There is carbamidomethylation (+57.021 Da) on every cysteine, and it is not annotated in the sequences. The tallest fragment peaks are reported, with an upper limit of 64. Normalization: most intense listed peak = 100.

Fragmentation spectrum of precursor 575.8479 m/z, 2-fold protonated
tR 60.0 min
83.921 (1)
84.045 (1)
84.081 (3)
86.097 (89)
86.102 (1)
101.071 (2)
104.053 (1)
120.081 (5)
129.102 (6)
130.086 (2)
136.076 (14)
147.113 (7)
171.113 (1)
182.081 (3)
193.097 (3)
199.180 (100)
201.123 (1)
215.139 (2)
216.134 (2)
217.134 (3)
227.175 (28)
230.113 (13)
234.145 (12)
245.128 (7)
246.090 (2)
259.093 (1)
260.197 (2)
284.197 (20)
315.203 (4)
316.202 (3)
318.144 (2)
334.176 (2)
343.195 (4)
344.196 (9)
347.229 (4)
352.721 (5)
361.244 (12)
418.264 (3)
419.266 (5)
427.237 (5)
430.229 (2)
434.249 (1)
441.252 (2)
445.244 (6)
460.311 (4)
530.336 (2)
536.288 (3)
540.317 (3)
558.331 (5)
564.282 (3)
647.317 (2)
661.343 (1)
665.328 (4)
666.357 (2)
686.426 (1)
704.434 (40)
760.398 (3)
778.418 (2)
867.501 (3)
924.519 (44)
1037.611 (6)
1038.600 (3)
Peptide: IIGYPFVTLK, 99%
Modifications: none | Elemental formula: C58H91N11O13 | Calculated mass: 1149.6798 Da | Mass error: +1.3 ppm | Backbone bonds with an ion: 8 of 9 | From protein: CREG-like beta-barrel domain-containing protein (PSYICH_LOCUS13491, A0A9P0D865) | Location: 27-36 | Neutral mass: 1149.681 Da | Residues whose order the peaks leave open: P5-F6
Fragment annotation: imm(K-NH3) = 84.081, imm(L/I) = 86.097, imm(F) = 120.081, y1-H2O = 129.102, y1-NH3 = 130.086, imm(Y) = 136.076, y1 = 147.113, int. IG = 171.113, a2 = 199.180, int. VT = 201.123, int. TL = 215.139, int. PF-CO = 217.134, b2 = 227.175, int. PF = 245.128, y2 = 260.197, b3 = 284.197, int. GYP = 318.144, int. IGY = 334.176, int. PFV = 344.196, y6^2 = 352.721, y3 = 361.244, y7^2 = 434.249, int. PFVT = 445.244, y4 = 460.311, int. PFVTL = 558.331, y6-H2O = 686.426, y6 = 704.434, y7 = 867.501, y8 = 924.519, y9 = 1037.611

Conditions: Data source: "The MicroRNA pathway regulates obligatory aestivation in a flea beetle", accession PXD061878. Organism(s): Psylliodes chrysocephalus. Experimental condition: material: whole body, adult females (pool of 4). Digestion: trypsin. Recorded with HCD fragmentation (instrument: Q Exactive).